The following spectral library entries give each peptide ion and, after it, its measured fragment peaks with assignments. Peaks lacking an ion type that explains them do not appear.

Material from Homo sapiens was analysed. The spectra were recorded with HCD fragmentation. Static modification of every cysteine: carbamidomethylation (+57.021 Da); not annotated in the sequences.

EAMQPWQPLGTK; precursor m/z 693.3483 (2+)
1) 129.103[4.3] <y1-H2O>
2) 147.113[3.2] <y1>
3) 173.093[7.1] <a2>
4) 183.077[4.5] <b2-H2O>
5) 201.088[23.9] <b2>
6) 260.107[19.8] <internal-MQ>
7) 284.141[4.5] <internal-PW>
8) 305.184[6.6] <y3>
9) 314.118[24.5] <b3-H2O>
10) 331.144[10.4] <internal-AMQ>
11) 332.125[6.8] <b3>
12) 412.199[12.4] <internal-QPW>
13) 460.187[3.4] <b4>
14) 463.760[12.2] <y8++>
15) 497.311[3.2] <y5-H2O>
16) 515.321[55.4] <y5>
17) 518.785[9.2] <y9-H2O++>
18) 622.337[2.7] <internal-PWQPL>
19) 625.371[3.6] <y6-H2O>
20) 626.353[9.4] <y6-NH3>
21) 643.382[6.9] <y6>
22) 829.460[9.6] <y7>
23) 926.513[100.0] <y8>
24) 1037.550[9.6] <y9-NH3>
25) 1054.572[3.5] <y9>
26) 1081.509[12.1] <b9>
Posterior probability: 99%